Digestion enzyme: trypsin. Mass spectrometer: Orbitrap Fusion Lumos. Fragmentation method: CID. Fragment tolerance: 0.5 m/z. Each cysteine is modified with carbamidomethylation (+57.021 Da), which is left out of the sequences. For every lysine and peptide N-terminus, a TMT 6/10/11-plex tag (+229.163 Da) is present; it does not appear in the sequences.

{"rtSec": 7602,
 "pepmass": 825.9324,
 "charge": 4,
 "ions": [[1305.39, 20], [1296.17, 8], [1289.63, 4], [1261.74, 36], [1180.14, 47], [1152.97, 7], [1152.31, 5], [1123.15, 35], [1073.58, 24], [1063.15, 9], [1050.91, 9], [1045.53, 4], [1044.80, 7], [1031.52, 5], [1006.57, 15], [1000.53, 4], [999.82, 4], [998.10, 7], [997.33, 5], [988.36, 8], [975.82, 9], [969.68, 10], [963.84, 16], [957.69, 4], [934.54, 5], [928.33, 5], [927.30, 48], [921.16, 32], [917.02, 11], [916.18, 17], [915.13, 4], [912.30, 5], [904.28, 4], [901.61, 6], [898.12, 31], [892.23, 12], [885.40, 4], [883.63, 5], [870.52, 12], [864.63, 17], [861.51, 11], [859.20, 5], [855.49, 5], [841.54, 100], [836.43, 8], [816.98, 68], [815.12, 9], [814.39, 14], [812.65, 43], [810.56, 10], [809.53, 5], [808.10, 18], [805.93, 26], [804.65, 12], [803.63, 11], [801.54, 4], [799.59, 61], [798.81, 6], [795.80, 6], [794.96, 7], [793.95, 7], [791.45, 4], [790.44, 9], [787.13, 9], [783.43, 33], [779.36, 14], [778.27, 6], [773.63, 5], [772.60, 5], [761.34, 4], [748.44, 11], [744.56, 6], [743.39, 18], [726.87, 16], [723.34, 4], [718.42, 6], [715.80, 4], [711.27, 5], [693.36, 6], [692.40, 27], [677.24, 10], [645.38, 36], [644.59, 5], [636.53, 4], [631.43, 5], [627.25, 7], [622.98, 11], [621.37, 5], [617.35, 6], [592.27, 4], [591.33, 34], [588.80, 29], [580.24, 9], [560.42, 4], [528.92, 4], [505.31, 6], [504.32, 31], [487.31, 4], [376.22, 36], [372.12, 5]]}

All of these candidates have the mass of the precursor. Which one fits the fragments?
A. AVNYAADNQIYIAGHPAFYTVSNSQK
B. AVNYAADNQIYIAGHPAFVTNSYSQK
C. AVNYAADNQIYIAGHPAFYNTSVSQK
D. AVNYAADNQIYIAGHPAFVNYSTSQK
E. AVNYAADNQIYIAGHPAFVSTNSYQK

Answer D: AVNYAADNQIYIAGHPAFVNYSTSQK. Match counts for b and y ions: 15 for A, 18 for B, 15 for C, 22 for D and 17 for E.

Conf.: almost certain
Ions assigned: {"y1+": 376.22, "y2-NH3+": 487.31, "y2+": 504.32, "y2+ 13C": 505.31, "y3+": 591.33, "y3+ 13C": 592.27, "b4+": 677.24, "y4+": 692.40, "y4+ 13C": 693.36, "b5+": 748.44, "y5+": 779.36, "y12++": 804.65, "b15++ or y15-H2O++": 916.18, "b7+": 934.54, "y16++": 1006.57, "b8-NH3+": 1031.52, "y17++": 1063.15, "b18++": 1073.58, "b19++": 1123.15, "b20++": 1180.14, "b21++": 1261.74, "b10+": 1289.63, "b22++": 1305.39}